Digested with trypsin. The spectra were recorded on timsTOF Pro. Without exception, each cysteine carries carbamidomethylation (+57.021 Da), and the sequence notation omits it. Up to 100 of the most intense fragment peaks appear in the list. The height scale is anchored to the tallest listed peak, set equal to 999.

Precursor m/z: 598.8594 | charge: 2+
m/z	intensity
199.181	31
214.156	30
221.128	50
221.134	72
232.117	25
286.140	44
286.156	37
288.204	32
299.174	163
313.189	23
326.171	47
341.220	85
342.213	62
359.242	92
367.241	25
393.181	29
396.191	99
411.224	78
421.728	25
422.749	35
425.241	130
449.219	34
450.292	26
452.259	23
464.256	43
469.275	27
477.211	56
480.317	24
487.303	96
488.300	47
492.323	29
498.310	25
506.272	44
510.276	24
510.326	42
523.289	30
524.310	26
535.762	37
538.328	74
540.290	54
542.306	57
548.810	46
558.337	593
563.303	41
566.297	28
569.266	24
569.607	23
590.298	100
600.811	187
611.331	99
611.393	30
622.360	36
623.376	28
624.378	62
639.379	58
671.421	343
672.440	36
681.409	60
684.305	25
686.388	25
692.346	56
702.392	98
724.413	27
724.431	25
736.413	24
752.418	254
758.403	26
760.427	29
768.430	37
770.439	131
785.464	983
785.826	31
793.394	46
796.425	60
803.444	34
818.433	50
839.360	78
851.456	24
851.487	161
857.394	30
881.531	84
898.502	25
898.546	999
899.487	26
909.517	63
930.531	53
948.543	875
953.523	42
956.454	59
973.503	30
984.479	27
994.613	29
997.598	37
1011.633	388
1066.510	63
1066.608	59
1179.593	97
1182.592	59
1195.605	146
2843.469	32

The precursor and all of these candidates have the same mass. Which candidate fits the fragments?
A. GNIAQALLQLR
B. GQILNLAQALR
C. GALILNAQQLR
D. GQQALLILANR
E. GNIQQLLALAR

B, i.e. GQILNLAQALR. The matched b and y ions number 2 for A, 11 for B, 2 for C, 2 for D and 1 for E.

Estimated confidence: 0.99
What each peak is: 288.20 y2, 299.17 b3, 313.19 internal LAQ, 341.22 internal ILN, 342.21 y3-NH3, 359.24 y3, 469.28 internal QILN, 487.30 y4, 558.34 y5, 611.39 a6, 622.36 b6-NH3, 639.38 b6, 671.42 y6, 785.46 y7, 898.55 y8, 909.52 b9, 994.61 y9-NH3, 1011.63 y9